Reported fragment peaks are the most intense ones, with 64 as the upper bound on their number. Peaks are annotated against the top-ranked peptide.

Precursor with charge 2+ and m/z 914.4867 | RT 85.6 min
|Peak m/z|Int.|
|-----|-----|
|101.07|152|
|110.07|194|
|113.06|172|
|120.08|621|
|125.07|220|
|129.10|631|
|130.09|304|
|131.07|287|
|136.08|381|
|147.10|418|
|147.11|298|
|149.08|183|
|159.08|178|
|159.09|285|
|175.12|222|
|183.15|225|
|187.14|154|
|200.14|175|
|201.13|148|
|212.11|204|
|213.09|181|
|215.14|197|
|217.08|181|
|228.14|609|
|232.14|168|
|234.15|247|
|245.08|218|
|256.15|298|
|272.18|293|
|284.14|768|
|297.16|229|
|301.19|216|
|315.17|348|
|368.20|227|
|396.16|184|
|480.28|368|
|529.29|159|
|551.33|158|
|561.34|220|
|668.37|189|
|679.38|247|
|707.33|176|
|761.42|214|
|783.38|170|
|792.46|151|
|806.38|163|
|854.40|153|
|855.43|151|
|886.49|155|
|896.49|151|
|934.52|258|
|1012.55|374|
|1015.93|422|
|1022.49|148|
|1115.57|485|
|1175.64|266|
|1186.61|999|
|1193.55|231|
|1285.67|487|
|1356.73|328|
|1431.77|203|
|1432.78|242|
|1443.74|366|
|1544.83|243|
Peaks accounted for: imm. Q = 101.07 | imm. F = 120.08 | y1-H2O = 129.10 | y1-NH3 = 130.09 | y1 = 147.11 | imm. W = 159.09 | a2 = 256.15 | b2 = 284.14 | y3 = 301.19 | y10-NH3^2 = 529.29 | y5 = 561.34 | y7 = 761.42 | y11 = 1175.64 | y12-H2O = 1285.67 | y13-H2O = 1356.73 | y14 = 1431.77 | y14 M+1 = 1432.78 | y15 = 1544.83
Top candidate: PWLGAQTAEIAEFLGPK [low]

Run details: Sample origin: Saccharomyces cerevisiae. The study screens AMPylated (and phosphorylated) proteins in yeast mitochondria from wild-type cells and cells lacking the SelO-family AMPylase Fmp40. Percoll-purified mitochondria from both strains were analysed label-free, alongside Trx3-myc pull-downs from both backgrounds. A role for Atp16 serine 29 modification in ATP synthase coupling was then tested with point mutants. The sample: material: mitochondria; genotype: fmp40 deletion; method: Orbitrap Exploris 480, DDA positive mode. Enzyme used for proteolysis: trypsin. Fragmented using HCD.